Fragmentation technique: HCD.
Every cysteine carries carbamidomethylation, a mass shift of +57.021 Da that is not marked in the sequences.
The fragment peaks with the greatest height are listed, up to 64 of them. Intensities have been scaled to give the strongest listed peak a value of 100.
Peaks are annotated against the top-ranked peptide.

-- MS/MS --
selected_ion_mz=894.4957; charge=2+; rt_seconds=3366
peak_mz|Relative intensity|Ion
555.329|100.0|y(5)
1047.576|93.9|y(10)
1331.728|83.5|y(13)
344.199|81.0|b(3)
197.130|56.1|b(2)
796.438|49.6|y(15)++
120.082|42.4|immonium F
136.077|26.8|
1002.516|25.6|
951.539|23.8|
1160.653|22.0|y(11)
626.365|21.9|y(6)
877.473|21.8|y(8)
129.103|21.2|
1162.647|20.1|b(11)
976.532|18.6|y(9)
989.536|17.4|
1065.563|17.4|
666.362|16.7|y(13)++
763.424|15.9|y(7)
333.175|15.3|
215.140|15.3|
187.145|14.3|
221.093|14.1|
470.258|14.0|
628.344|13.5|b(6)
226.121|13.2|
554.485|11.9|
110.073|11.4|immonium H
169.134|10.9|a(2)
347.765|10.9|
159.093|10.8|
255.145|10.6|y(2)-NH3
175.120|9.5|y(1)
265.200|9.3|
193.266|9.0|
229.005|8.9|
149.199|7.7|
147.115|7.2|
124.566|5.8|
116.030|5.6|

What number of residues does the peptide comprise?
17 amino acid residues.

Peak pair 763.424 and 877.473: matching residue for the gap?
A gap of 114.049 fits asparagine (N), residue mass 114.043.

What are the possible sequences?
PVFIGNIAVNHAPVSPR - 90%

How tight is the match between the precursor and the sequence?
Error -4.1 ppm vs. calculated m/z 894.4994.

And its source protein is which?
Arrestin domain-containing protein 1 (ARRDC1, Q8N5I2), residues 278 to 294.

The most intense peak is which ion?
m/z 555.329 = y(5); the last 5 residues (PVSPR), charge 1+.

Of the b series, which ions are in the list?
b2, b3, b6 and b11.